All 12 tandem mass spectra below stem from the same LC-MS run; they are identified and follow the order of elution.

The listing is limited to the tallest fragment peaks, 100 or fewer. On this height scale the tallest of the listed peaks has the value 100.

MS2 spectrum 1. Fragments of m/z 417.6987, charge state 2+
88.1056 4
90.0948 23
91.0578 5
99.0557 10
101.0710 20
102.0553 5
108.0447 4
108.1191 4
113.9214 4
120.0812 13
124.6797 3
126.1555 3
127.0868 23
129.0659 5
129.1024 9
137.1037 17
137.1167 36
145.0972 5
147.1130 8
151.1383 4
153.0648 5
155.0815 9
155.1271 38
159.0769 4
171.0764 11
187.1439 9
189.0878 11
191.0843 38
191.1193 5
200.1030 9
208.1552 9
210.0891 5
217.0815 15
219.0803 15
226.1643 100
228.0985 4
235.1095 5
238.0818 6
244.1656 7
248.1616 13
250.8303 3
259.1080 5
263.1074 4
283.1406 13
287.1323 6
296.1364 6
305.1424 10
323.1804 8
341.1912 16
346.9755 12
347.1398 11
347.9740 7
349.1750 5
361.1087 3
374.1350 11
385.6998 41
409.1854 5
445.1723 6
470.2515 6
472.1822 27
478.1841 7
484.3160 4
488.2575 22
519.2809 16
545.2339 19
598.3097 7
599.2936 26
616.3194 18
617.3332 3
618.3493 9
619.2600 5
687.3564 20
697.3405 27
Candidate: M[Oxidation]AQFDAK[Label:13C(6)15N(2)] - firm, 99%
Share of listed intensity explained: 54%
Protein: Elongation factor 1-gamma (EEF1G, P26641)
Measured neutral mass: 833.383 Da
Annotated peaks: 101.0710 (imm. Q); 120.0812 (imm. F); 137.1167 (y1-18); 155.0815 (b2-64); 155.1271 (y1); 191.0843 (a2); 208.1552 (y2-18); 219.0803 (b2); 226.1643 (y2); 283.1406 (b3-64); 323.1804 (y3-18); 341.1912 (y3); 347.1398 (b3); 385.6998 (prec-64^2); 409.1854 (prec-17^2); 470.2515 (y4-18); 488.2575 (y4); 545.2339 (b5-64); 598.3097 (y5-18); 599.2936 (y5-17); 616.3194 (y5); 687.3564 (y6)

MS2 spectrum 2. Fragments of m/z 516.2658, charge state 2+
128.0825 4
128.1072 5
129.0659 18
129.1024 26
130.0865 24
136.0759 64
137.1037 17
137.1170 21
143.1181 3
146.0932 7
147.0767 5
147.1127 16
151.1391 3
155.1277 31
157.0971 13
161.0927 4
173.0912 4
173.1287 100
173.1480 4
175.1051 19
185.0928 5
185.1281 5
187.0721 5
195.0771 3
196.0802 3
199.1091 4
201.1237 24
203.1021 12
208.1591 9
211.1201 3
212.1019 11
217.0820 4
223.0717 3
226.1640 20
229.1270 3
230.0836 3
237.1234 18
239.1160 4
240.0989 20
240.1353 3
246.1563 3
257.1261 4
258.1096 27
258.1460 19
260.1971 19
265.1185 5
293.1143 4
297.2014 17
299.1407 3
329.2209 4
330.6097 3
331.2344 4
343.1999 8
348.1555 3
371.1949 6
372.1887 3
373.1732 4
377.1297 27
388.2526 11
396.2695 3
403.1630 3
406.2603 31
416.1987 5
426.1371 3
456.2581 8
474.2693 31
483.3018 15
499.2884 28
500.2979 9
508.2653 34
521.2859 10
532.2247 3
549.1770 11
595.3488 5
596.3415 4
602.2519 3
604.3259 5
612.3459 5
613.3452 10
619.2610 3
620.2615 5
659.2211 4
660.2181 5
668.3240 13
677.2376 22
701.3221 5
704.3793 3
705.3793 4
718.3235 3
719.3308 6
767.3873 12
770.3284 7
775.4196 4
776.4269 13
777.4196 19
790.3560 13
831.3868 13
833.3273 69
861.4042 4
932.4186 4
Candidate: QQYESVAAK[Label:13C(6)15N(2)] - good, 95%
Share of listed intensity explained: 18%
Protein: Vimentin (VIM, P08670)
Measured neutral mass: 1030.517 Da
Annotated peaks: 136.0759 (imm. Y); 137.1170 (y1-18); 155.1277 (y1); 226.1640 (y2); 229.1270 (a2); 239.1160 (b2-18); 240.0989 (b2-17); 257.1261 (b2); 297.2014 (y3); 396.2695 (y4); 403.1630 (b3-17); 483.3018 (y5); 612.3459 (y6)

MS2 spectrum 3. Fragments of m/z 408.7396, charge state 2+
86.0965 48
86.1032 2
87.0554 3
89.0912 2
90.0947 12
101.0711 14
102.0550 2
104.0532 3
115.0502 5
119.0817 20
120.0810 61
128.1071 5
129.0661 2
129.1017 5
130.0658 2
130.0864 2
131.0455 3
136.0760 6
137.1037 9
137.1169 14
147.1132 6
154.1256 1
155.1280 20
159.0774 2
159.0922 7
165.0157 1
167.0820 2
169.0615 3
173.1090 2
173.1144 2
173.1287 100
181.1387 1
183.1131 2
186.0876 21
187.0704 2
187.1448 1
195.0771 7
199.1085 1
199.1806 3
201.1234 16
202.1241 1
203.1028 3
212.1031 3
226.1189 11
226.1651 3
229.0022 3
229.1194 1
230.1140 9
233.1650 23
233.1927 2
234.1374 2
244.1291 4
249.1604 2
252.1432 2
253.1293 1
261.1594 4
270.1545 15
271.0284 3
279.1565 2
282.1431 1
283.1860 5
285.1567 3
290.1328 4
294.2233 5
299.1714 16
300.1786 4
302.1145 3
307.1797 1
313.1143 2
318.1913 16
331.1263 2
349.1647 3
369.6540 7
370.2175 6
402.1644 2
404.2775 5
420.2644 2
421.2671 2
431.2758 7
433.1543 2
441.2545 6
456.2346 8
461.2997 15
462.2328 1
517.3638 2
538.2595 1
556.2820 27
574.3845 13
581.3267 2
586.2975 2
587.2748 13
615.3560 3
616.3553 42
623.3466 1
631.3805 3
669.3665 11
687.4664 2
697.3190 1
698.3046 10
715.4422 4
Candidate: TVGQLYK[Label:13C(6)15N(2)] - good, 90%
Share of listed intensity explained: 40%
Measured neutral mass: 815.465 Da
Annotated peaks: 86.0965 (imm. L/I); 101.0711 (imm. Q); 136.0760 (imm. Y); 137.1169 (y1-18); 155.1280 (y1); 173.1287 (a2); 183.1131 (b2-18); 201.1234 (b2); 285.1567 (int(VGQ)); 299.1714 (int(GQL)); 300.1786 (y2-18); 318.1913 (y2); 431.2758 (y3); 462.2328 (int(GQLY)); 616.3553 (y5)

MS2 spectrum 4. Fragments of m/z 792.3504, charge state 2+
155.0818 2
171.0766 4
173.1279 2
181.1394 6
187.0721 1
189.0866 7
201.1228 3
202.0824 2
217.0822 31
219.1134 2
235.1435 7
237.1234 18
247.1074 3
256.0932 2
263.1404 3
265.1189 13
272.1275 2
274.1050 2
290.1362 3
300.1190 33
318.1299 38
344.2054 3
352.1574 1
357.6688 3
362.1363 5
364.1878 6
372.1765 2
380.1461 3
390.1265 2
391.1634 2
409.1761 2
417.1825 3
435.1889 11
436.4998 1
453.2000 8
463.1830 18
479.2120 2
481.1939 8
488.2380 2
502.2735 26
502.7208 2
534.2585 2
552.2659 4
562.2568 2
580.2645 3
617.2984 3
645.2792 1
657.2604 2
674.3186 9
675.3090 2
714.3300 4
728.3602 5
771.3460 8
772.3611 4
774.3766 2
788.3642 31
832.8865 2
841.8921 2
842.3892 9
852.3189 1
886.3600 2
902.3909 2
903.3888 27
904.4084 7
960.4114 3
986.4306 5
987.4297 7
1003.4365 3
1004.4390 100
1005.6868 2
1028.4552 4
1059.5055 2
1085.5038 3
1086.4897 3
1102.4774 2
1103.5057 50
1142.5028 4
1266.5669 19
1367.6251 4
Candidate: TDTYVTDNGDGTYR[Label:13C(6)] - firm, 99%
Share of listed intensity explained: 83%
Protein: Filamin-C (FLNC, Q14315)
Measured neutral mass: 1582.686 Da
Annotated peaks: 173.1279 (int(VT-28)); 181.1394 (y1); 189.0866 (a2); 201.1228 (int(VT)); 217.0822 (b2); 235.1435 (int(YV-28)); 237.1234 (int(TY-28)); 247.1074 (int(TY-18)); 256.0932 (int(DGT-18)); 263.1404 (int(YV)); 265.1189 (int(TY)); 274.1050 (int(DGT)); 290.1362 (a3); 300.1190 (b3-18); 318.1299 (b3); 344.2054 (y2); 362.1363 (int(DTY-18)); 364.1878 (int(TYV)); 380.1461 (int(DTY)); 453.2000 (a4); 463.1830 (b4-18); 479.2120 (int(DTYV)); 481.1939 (b4); 502.2735 (y4); 502.7208 (y9^2); 552.2659 (y10^2); 562.2568 (b5-18); 580.2645 (b5); 617.2984 (y5); 674.3186 (y6); 675.3090 (y12-18^2); 771.3460 (y7-17); 788.3642 (y7); 886.3600 (y8-17); 903.3888 (y8); 986.4306 (y9-18); 987.4297 (y9-18 M+1); 1004.4390 (y9); 1085.5038 (y10-18); 1086.4897 (y10-17); 1103.5057 (y10); 1266.5669 (y11); 1367.6251 (y12)

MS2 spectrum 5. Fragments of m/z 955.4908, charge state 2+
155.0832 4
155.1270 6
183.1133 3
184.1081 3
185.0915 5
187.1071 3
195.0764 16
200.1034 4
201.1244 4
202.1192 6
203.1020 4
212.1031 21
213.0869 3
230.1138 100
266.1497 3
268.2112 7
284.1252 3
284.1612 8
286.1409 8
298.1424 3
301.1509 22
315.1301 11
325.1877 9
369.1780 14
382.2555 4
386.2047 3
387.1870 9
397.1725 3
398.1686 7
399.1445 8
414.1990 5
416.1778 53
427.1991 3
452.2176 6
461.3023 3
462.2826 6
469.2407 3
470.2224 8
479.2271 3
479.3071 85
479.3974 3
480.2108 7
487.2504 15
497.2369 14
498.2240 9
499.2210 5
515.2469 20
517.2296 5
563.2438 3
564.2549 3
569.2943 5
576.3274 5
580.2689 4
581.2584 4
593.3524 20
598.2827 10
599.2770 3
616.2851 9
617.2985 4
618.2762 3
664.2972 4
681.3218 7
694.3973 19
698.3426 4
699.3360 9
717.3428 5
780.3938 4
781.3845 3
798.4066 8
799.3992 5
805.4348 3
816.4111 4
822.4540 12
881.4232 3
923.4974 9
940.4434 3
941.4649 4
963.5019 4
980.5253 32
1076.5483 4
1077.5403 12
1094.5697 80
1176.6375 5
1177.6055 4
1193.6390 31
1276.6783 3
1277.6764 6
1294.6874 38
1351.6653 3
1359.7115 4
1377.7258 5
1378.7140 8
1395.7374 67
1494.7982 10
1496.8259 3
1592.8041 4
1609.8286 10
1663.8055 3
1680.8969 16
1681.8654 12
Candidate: TQADVTTVNGTQTNPNIK[Label:13C(6)15N(2)] - firm, 99%
Share of listed intensity explained: 77%
Protein: Cytoskeleton-associated protein 2-like (CKAP2L, Q8IYA6)
Measured neutral mass: 1908.967 Da
Annotated peaks: 155.1270 (y1); 183.1133 (int(VT-18)); 185.0915 (int(TT-18)); 200.1034 (int(QA)); 201.1244 (int(VT)); 202.1192 (a2); 203.1020 (int(TT)); 212.1031 (b2-18); 213.0869 (b2-17); 230.1138 (b2); 268.2112 (y2); 284.1252 (b3-17); 286.1409 (int(ADV)); 301.1509 (b3); 315.1301 (int(QAD)); 325.1877 (int(PNI)); 382.2555 (y3); 387.1870 (int(ADVT)); 398.1686 (b4-18); 414.1990 (int(QADV)); 416.1778 (b4); 462.2826 (y4-17); 479.3071 (y4); 487.2504 (a5); 497.2369 (b5-18); 498.2240 (b5-17); 515.2469 (b5); 576.3274 (y5-17); 593.3524 (y5); 598.2827 (b6-18); 694.3973 (y6); 699.3360 (b7-18); 717.3428 (b7); 798.4066 (b8-18); 805.4348 (y7-17); 816.4111 (b8); 822.4540 (y7); 923.4974 (y8); 963.5019 (y9-17); 980.5253 (y9); 1077.5403 (y10-17); 1094.5697 (y10); 1193.6390 (y11); 1276.6783 (y12-18); 1294.6874 (y12); 1377.7258 (y13-18); 1378.7140 (y13-17); 1395.7374 (y13); 1494.7982 (y14); 1592.8041 (y15-17); 1609.8286 (y15)

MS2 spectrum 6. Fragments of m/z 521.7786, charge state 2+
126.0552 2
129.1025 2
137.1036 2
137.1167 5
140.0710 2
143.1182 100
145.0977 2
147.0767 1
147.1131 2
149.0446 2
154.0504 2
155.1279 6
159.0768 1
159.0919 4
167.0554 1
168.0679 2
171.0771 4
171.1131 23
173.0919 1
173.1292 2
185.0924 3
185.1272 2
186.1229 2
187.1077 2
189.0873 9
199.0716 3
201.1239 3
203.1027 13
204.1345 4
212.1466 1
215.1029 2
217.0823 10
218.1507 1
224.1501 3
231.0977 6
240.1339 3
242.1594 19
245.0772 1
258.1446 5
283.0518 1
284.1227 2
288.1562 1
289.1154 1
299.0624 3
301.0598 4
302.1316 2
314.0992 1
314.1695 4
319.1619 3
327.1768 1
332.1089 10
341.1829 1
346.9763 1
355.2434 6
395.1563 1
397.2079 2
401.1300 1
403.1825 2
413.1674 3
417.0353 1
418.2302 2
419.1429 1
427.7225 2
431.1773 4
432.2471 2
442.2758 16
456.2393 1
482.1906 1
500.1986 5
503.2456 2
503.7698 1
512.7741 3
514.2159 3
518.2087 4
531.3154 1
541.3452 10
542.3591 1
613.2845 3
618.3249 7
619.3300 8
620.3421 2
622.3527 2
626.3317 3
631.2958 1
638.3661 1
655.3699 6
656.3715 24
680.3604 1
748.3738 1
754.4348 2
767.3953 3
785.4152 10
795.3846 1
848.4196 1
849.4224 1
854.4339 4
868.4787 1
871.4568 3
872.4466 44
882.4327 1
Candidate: GLSEDVSISK[Label:13C(6)15N(2)] - firm, 99%
Share of listed intensity explained: 66%
Protein: 116 kDa U5 small nuclear ribonucleoprotein component (EFTUD2, Q15029)
Measured neutral mass: 1041.543 Da
Annotated peaks: 137.1167 (y1-18); 143.1182 (a2); 155.1279 (y1); 171.1131 (b2); 173.1292 (int(LS-28)); 187.1077 (int(VS)); 189.0873 (int(SE-28)); 199.0716 (int(SE-18)); 201.1239 (int(LS)); 215.1029 (int(DV)); 217.0823 (int(SE)); 224.1501 (y2-18); 240.1339 (b3-18); 242.1594 (y2); 245.0772 (int(ED)); 258.1446 (b3); 288.1562 (int(SIS)); 314.0992 (int(SED-18)); 332.1089 (int(SED)); 355.2434 (y3); 427.7225 (y8-18^2); 431.1773 (int(SEDV)); 442.2758 (y4); 512.7741 (prec-18^2); 541.3452 (y5); 638.3661 (y6-18); 656.3715 (y6); 785.4152 (y7); 854.4339 (y8-18); 872.4466 (y8)

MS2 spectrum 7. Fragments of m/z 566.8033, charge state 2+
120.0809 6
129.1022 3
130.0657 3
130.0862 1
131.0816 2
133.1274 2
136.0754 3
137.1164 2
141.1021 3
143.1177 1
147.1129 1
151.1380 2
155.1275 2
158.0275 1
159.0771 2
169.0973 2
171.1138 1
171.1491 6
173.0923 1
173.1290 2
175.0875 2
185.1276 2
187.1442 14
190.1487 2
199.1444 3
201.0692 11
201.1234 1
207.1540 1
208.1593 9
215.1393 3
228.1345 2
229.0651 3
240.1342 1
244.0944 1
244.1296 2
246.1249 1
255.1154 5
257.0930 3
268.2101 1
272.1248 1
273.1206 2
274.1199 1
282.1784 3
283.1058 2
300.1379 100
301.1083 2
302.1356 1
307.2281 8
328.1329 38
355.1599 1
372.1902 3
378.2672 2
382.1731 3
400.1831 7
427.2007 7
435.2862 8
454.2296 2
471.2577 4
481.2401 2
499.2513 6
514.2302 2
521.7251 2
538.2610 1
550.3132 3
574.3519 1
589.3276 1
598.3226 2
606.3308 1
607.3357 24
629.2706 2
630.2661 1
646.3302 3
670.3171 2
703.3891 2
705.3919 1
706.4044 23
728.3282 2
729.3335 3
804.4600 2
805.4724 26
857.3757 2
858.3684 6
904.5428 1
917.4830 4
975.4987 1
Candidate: C[+125.0477]VVVGDGAVGK[+4.0251] - good, 90%
Measured neutral mass: 1131.592 Da
Annotated peaks: 133.1274 (y1-18); 143.1177 (int(AV-28)); 151.1380 (y1); 171.1138 (int(AV)); 171.1491 (int(VV-28)); 190.1487 (y2-18); 199.1444 (int(VV)); 201.0692 (a1); 208.1593 (y2); 228.1345 (int(GAV)); 244.0944 (int(DGA)); 272.1248 (int(VGD)); 300.1379 (a2); 307.2281 (y3); 328.1329 (b2); 378.2672 (y4); 427.2007 (b3); 435.2862 (y5); 550.3132 (y6); 589.3276 (y7-18); 607.3357 (y7); 706.4044 (y8); 805.4724 (y9); 904.5428 (y10)

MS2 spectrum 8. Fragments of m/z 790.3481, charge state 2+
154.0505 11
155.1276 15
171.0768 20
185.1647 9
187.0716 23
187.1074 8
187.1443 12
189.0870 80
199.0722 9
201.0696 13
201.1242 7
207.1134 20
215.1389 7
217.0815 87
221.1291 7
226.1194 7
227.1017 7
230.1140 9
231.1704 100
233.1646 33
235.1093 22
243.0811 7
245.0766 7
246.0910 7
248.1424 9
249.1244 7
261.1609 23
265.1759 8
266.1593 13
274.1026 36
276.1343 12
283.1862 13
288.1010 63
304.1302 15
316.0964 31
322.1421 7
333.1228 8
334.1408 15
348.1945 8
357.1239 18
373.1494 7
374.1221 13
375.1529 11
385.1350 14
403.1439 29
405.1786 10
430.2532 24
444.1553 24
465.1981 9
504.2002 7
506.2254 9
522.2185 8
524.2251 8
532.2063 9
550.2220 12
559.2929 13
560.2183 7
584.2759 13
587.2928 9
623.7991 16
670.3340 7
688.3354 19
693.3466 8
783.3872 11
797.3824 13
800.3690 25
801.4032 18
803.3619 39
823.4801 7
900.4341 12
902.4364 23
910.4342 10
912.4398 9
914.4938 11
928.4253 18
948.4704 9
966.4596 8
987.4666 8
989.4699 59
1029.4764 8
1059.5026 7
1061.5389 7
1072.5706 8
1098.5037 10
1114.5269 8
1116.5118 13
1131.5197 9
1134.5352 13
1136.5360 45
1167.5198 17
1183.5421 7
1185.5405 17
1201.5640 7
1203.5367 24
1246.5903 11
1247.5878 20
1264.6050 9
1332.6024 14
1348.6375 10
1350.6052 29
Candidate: SC[+125.0477]QFSVDEEFQK[+8.0142] - good, 90%
Protein: Transcription initiation factor IIE subunit beta (GTF2E2, P29084)
Measured neutral mass: 1578.682 Da
Annotated peaks: 155.1276 (y1); 265.1759 (y2-18); 266.1593 (y2-17); 283.1862 (y2); 288.1010 (a2); 316.0964 (b2); 374.1221 (int(DEE)); 405.1786 (int(EFQ)); 430.2532 (y3); 444.1553 (b3); 559.2929 (y4); 623.7991 (y10-18^2); 670.3340 (y5-18); 688.3354 (y5); 803.3619 (y6); 902.4364 (y7); 989.4699 (y8); 1136.5360 (y9); 1246.5903 (y10-18); 1247.5878 (y10-17); 1264.6050 (y10)

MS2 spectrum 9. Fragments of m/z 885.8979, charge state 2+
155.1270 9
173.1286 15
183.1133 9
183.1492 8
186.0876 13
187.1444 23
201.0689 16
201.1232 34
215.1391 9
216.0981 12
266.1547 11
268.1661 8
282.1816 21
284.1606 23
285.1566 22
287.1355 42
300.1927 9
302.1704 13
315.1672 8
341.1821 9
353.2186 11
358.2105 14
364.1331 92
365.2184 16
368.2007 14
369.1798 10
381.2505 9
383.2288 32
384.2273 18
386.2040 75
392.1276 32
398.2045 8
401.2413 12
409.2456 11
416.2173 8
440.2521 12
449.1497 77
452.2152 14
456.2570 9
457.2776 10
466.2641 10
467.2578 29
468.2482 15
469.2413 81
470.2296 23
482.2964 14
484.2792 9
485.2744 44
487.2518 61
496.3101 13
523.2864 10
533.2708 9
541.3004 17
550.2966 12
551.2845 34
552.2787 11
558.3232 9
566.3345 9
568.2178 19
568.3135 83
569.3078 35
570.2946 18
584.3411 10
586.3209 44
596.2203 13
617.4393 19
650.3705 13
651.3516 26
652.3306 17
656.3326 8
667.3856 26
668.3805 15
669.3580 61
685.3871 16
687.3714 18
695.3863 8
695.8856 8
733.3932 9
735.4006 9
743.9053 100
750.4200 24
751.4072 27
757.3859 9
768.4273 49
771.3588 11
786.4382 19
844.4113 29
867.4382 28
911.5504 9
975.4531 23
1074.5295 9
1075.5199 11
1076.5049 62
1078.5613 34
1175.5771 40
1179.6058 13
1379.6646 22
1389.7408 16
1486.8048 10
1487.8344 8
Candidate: C[+125.0477]YGFVTMSTAEEATK[+8.0142] - good, 90%
Protein: Scaffold attachment factor B1 (SAFB, Q15424)
Measured neutral mass: 1769.781 Da
Annotated peaks: 155.1270 (y1); 201.0689 (a1); 364.1331 (a2); 392.1276 (b2); 449.1497 (b3); 456.2570 (y4); 596.2203 (b4); 656.3326 (y6); 757.3859 (y7); 844.4113 (y8); 975.4531 (y9); 1076.5049 (y10); 1175.5771 (y11); 1379.6646 (y13)

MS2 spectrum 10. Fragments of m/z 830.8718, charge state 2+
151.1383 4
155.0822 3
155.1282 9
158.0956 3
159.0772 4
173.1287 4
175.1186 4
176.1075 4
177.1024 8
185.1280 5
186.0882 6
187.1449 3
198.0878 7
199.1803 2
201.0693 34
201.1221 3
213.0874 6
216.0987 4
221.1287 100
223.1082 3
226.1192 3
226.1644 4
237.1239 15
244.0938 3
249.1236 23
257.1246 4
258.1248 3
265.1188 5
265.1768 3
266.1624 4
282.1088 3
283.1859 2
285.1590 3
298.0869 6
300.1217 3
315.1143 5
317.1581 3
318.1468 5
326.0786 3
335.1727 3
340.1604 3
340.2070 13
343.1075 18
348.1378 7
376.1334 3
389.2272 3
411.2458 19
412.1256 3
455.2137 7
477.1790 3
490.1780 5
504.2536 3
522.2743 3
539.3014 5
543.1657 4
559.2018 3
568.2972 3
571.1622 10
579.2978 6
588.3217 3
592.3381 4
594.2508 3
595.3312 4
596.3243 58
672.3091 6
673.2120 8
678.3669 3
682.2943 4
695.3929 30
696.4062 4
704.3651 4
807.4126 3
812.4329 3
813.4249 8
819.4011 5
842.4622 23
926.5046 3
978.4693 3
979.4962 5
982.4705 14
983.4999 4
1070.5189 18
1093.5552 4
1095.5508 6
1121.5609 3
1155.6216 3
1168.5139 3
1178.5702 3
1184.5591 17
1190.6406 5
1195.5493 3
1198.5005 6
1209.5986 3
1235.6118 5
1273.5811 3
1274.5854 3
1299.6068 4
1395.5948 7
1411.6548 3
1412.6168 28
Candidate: TFC[+125.0477]NC[+125.0477]FVGQAGQK[+8.0142] - good, 90%
Protein: Phospholipase A-2-activating protein (PLAA, Q9Y263)
Measured neutral mass: 1659.729 Da
Annotated peaks: 155.1282 (y1); 186.0882 (int(GQ)); 221.1287 (a2); 249.1236 (b2); 257.1246 (int(GQA)); 265.1768 (y2-18); 266.1624 (y2-17); 283.1859 (y2); 315.1143 (int(C[+125.0477]N-28)); 340.2070 (y3); 343.1075 (int(C[+125.0477]N)); 348.1378 (int(FC[+125.0477]-28)); 376.1334 (int(FC[+125.0477])); 411.2458 (y4); 477.1790 (b3); 490.1780 (int(FC[+125.0477]N)); 522.2743 (y5-17); 539.3014 (y5); 571.1622 (int(C[+125.0477]NC[+125.0477])); 579.2978 (y6-17); 596.3243 (y6); 678.3669 (y7-17); 695.3929 (y7); 842.4622 (y8); 1070.5189 (y9); 1184.5591 (y10); 1395.5948 (y11-17); 1412.6168 (y11)

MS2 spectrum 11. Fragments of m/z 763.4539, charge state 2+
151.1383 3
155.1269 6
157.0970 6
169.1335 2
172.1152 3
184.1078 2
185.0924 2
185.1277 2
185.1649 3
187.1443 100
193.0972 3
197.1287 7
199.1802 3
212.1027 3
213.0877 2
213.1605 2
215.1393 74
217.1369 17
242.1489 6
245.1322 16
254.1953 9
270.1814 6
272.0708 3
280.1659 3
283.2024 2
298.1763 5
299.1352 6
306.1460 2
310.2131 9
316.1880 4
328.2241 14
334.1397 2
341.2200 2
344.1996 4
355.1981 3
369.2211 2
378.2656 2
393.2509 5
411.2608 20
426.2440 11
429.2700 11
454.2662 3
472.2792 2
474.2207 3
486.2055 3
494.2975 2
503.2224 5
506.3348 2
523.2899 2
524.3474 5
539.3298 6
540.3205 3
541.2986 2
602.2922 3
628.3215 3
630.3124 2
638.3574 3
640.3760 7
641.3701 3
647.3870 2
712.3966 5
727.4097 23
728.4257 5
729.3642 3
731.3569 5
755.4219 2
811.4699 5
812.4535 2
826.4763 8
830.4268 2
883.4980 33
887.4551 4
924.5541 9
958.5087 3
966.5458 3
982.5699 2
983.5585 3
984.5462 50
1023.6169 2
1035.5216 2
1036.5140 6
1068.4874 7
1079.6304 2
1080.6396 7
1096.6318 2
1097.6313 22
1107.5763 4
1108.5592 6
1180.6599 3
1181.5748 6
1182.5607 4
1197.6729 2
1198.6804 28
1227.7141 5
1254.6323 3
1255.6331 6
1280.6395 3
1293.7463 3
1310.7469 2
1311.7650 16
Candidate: TILTLTGVSTLGDVK[Label:13C(6)15N(2)] - firm, 99%
Share of listed intensity explained: 64%
Protein: Glycerol-3-phosphate phosphatase (PGP, A6NDG6)
Measured neutral mass: 1524.893 Da
Annotated peaks: 155.1269 (y1); 157.0970 (int(GV)); 187.1443 (a2); 197.1287 (b2-18); 215.1393 (b2); 254.1953 (y2); 298.1763 (int(TLT-18)); 310.2131 (b3-18); 316.1880 (int(TLT)); 328.2241 (b3); 369.2211 (y3); 411.2608 (b4-18); 426.2440 (y4); 429.2700 (b4); 524.3474 (b5-18); 539.3298 (y5); 640.3760 (y6); 727.4097 (y7); 826.4763 (y8); 883.4980 (y9); 984.5462 (y10); 1097.6313 (y11); 1180.6599 (y12-18); 1198.6804 (y12); 1293.7463 (y13-18); 1311.7650 (y13)

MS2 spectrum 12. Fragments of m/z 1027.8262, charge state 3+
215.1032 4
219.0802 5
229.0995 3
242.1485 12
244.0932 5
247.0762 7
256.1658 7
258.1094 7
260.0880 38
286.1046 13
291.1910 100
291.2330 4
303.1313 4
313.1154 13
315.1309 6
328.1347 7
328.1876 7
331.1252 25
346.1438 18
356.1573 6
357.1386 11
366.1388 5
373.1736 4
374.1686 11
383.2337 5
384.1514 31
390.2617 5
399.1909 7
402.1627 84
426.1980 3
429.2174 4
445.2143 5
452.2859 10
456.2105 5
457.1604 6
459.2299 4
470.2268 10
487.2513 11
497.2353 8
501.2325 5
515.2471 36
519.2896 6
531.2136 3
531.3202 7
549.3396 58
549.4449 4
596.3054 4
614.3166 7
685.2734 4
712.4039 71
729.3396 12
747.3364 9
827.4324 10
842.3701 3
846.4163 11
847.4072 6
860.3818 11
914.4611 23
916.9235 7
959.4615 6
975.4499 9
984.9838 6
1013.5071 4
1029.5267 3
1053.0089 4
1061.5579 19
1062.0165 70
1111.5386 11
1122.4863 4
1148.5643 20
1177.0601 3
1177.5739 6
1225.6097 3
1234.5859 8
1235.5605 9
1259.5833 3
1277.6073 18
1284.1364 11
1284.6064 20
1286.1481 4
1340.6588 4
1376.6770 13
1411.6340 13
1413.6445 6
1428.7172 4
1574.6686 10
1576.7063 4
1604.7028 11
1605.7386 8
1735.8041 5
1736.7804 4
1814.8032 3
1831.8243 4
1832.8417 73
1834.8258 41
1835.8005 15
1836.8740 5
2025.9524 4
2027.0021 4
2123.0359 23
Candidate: SGDAAIVDMVPGK[+8.0142]PMC[+125.0477]VESFSDYPPLGR[+10.0083] - good, 90%
Measured neutral mass: 3080.457 Da
Annotated peaks: 215.1032 (int(VD)); 219.0802 (int(DM-28)); 229.0995 (int(PM)); 242.1485 (y2); 244.0932 (int(GDA)); 247.0762 (int(DM)); 256.1658 (int(AAI)); 258.1094 (int(DAA)); 260.0880 (b3); 291.1910 (int(PGK[+8.0142])); 303.1313 (a4); 313.1154 (b4-18); 315.1309 (int(GDAA)); 328.1347 (int(C[+125.0477]V)); 328.1876 (int(IVD)); 331.1252 (b4); 346.1438 (int(VDM)); 374.1686 (a5); 384.1514 (b5-18); 390.2617 (int(VPGK[+8.0142])); 402.1627 (b5); 445.2143 (int(VDMV)); 452.2859 (y4); 457.1604 (int(PMC[+125.0477])); 459.2299 (int(IVDM)); 487.2513 (a6); 497.2353 (b6-18); 515.2471 (b6); 549.3396 (y5); 596.3054 (b7-18); 614.3166 (b7); 685.2734 (int(PMC[+125.0477]VE)); 712.4039 (y6); 729.3396 (b8); 827.4324 (y7); 842.3701 (b9-18); 860.3818 (b9); 914.4611 (y8); 916.9235 (y15^2); 959.4615 (b10); 984.9838 (y16^2); 1053.0089 (y18-18^2); 1062.0165 (y18^2); 1111.5386 (y19^2); 1148.5643 (y10); 1177.0601 (y20^2); 1234.5859 (y21^2); 1259.5833 (y11-18); 1277.6073 (y11); 1340.6588 (y23^2); 1376.6770 (y12); 1411.6340 (b26-18^2); 1604.7028 (y13); 1735.8041 (y14); 1814.8032 (y15-18); 1832.8417 (y15); 2025.9524 (y17); 2123.0359 (y18)

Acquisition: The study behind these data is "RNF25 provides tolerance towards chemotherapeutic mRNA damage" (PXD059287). In terms of species, the sample is from Homo sapiens. Sample details: strain: HAP1; material: cells; dose: 5 µM; time: 4 hours; extract: diGly (ubiquitin remnant) peptide enrichment. The digest was prepared with trypsin. MS instrument: Q Exactive Plus | fragmentation: HCD.